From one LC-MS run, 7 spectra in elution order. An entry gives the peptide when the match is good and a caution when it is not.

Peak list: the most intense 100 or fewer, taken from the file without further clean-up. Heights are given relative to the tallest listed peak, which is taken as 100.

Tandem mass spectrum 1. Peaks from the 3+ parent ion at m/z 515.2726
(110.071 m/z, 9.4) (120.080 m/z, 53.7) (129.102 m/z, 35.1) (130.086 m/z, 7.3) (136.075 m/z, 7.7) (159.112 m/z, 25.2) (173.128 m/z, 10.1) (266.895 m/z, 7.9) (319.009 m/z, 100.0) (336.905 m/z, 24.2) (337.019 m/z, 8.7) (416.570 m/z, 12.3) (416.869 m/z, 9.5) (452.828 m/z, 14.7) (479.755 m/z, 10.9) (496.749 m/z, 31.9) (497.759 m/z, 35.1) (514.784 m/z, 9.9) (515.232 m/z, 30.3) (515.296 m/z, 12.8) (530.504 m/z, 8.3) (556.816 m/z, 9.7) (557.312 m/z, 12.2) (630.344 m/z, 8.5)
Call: no reliable match
Precursor neutral mass: 1542.796 Da

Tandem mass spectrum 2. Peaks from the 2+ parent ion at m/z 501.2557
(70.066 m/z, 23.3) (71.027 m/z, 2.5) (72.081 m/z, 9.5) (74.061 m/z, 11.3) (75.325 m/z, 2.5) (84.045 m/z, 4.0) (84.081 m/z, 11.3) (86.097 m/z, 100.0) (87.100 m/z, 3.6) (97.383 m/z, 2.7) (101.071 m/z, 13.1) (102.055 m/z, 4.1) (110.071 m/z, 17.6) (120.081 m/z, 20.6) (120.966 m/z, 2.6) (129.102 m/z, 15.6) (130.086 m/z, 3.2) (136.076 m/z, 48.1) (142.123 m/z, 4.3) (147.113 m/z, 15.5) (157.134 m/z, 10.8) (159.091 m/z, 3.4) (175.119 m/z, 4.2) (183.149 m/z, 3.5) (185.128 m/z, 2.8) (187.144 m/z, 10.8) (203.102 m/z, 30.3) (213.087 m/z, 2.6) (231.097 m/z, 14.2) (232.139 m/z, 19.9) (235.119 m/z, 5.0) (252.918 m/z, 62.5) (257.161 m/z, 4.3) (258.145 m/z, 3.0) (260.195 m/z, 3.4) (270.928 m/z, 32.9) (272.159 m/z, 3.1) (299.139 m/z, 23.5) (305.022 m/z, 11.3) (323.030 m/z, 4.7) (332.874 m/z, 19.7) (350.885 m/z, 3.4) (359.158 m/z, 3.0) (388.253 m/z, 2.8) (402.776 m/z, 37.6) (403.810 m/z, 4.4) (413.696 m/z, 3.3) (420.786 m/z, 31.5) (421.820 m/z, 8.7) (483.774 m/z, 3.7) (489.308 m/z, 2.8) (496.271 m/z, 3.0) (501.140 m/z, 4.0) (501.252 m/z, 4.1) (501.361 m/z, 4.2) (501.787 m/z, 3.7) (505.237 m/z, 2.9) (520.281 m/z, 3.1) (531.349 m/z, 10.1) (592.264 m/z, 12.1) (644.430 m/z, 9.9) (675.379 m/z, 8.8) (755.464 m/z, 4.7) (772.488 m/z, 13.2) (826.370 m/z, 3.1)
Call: no reliable match
Precursor neutral mass: 1000.497 Da

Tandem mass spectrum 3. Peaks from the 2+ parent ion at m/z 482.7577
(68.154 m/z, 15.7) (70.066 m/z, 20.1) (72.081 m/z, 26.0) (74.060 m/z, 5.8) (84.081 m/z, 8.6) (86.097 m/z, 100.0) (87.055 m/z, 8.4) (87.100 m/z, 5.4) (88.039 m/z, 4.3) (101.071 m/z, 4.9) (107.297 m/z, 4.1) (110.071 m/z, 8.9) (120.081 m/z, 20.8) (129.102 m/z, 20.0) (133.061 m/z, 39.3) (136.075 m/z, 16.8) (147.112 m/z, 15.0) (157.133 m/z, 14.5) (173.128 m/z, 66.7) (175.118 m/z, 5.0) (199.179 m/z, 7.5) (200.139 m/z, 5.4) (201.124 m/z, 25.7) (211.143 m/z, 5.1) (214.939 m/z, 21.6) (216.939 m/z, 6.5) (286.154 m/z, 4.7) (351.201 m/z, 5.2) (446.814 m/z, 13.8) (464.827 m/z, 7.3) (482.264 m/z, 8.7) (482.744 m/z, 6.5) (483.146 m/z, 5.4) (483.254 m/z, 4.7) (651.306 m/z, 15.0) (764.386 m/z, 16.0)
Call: SLLNGEFGK
Chance of being right: 75%
Precursor neutral mass: 963.501 Da
Peak annotations: 84.081: imm K-NH3, 86.097: imm L/I, 87.055: imm N, 87.100: imm L/I M+1, 120.081: imm F, 129.102: y1-H2O, 147.112: y1, 173.128: a2, 201.124: b2, 351.201: y3, 651.306: y6, 764.386: y7

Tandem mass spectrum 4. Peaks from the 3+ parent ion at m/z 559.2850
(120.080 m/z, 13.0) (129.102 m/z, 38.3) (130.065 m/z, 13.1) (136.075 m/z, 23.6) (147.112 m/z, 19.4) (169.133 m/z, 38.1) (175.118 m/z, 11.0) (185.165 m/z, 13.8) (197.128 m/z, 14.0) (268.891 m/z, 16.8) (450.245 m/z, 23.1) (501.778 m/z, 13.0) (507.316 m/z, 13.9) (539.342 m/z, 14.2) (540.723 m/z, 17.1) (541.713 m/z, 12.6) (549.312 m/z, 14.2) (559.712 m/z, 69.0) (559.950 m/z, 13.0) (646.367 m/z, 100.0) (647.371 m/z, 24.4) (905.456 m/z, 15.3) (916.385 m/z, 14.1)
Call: no reliable match
Precursor neutral mass: 1674.833 Da

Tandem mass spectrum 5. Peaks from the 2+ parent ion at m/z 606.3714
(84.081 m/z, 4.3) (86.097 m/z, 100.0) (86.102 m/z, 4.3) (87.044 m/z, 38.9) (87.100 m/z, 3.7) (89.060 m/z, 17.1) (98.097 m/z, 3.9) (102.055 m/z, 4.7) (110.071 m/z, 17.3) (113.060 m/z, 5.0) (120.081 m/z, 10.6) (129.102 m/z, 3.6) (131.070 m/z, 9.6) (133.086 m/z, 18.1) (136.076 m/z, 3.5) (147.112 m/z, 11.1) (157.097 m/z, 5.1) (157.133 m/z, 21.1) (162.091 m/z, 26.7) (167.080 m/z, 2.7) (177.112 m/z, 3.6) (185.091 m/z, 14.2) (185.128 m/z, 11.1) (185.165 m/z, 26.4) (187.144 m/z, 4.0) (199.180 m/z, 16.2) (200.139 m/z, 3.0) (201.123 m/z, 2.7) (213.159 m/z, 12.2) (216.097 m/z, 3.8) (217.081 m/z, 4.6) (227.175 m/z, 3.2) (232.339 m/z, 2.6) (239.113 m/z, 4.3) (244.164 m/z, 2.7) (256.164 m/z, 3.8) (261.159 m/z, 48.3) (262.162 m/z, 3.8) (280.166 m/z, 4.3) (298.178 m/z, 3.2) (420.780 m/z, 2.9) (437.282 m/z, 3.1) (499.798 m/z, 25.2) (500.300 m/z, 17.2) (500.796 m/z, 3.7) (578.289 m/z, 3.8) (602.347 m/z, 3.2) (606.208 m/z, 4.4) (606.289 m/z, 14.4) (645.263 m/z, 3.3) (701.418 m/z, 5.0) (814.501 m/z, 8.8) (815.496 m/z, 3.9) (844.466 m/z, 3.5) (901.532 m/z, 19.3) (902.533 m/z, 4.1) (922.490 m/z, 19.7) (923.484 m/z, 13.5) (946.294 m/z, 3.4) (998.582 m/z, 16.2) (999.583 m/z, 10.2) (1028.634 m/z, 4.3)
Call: not identified
Precursor neutral mass: 1210.728 Da

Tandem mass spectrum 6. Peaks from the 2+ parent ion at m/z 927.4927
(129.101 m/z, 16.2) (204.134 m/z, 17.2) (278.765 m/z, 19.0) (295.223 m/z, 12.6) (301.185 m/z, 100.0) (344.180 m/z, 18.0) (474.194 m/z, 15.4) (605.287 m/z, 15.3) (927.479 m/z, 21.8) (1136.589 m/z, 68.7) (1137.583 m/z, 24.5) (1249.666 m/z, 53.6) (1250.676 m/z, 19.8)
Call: FNTEIIGTGGLSYSLPGK
Chance of being right: 60%
Precursor neutral mass: 1852.971 Da
Peak annotations: 129.101: y1-H2O, 204.134: y2, 301.185: y3, 344.180: int TEI, 474.194: b4-H2O, 605.287: b5, 927.479: parent 2+, 1136.589: y12, 1137.583: y12 M+1, 1249.666: y13, 1250.676: y13 M+1

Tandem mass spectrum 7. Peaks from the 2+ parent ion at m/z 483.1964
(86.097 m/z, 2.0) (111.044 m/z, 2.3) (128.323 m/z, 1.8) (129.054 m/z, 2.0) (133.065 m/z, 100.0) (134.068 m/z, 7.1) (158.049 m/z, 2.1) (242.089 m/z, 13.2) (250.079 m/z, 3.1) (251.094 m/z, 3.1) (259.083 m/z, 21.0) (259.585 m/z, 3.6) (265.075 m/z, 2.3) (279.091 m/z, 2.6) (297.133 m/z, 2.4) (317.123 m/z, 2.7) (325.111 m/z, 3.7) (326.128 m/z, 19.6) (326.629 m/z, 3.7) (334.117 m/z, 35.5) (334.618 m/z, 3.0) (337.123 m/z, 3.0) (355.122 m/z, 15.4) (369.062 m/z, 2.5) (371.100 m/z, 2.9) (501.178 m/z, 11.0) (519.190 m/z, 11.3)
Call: no reliable match
Precursor neutral mass: 964.378 Da

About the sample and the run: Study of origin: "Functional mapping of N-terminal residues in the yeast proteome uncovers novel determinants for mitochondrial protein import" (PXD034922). The biological material was derived from Saccharomyces cerevisiae. The study tests whether N-terminal acetyltransferases NatA, NatB and NatC bind translating ribosomes that make specific sets of proteins, especially mitochondrial precursors for NatC. Protein A-tagged catalytic subunits (Ard1p, Nat3p, Mak3p) were immunoprecipitated by selective translating ribosome affinity purification, with an untagged strain as control. Co-purified proteins were identified by label-free LC-MS/MS in two independent experiments. Sample conditions: strain: BY4741; material: cells; genotype: NAT3-protein A tagged; treatment: bait Nat3p (NatB); extract: IgG affinity purification of translating ribosomes (sel-TRAP). Digested with trypsin. The spectra come from Q Exactive, and fragmentation was by HCD.